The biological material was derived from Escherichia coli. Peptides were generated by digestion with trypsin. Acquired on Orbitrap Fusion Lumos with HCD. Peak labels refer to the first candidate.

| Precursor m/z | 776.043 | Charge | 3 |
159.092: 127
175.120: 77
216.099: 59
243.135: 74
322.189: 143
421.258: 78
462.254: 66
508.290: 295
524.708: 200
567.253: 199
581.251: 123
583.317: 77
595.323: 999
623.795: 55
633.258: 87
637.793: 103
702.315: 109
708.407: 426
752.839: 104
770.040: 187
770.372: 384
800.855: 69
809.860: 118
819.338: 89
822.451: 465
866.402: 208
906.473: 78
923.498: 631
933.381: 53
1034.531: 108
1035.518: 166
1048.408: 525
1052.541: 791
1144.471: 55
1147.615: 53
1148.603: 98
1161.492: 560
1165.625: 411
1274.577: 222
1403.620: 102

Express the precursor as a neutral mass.
That works out to 2325.107 Da: (m/z − 1.00728) × 3.

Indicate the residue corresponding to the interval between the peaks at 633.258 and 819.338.
The match is tryptophan (W): gap 186.080, residue mass 186.079.

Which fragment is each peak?
| m/z | ion |
|---|---|
| 159.092 | W immonium |
| 175.120 | y1 |
| 216.099 | internal TN |
| 243.135 | internal IE |
| 322.189 | y2 |
| 421.258 | y3 |
| 462.254 | y8++ |
| 508.290 | y4 |
| 524.708 | b8++ |
| 581.251 | b9++ |
| 583.317 | y10++ |
| 595.323 | y5 |
| 633.258 | b5 |
| 637.793 | b10++ |
| 702.315 | b11++ |
| 708.407 | y6 |
| 752.839 | b12++ |
| 770.040 | p-H2O+++ |
| 770.372 | p-NH3+++ |
| 800.855 | b13-H2O++ |
| 809.860 | b13++ |
| 819.338 | b6 |
| 822.451 | y7 |
| 866.402 | b14++ |
| 906.473 | y8-NH3 |
| 923.498 | y8 |
| 933.381 | b7 |
| 1034.531 | y9-H2O |
| 1035.518 | y9-NH3 |
| 1048.408 | b8 |
| 1052.541 | y9 |
| 1144.471 | b9-NH3 |
| 1147.615 | y10-H2O |
| 1148.603 | y10-NH3 |
| 1161.492 | b9 |
| 1165.625 | y10 |
| 1274.577 | b10 |
| 1403.620 | b11 |

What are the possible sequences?
1) MKDEEWNDIIETNLSSVFR (99%)

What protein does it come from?
3-oxoacyl-[acyl-carrier-protein] reductase FabG (fabG, P0AEK2), residues 98 to 116.

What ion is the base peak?
Peak m/z 595.323 -> y5: the last 5 residues (SSVFR), charge 1+.

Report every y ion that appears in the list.
y1, y2, y3, y4, y5, y6, y7, y8, y9 and y10.

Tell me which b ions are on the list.
b5, b6, b7, b8, b9, b10, b11, b12, b13 and b14.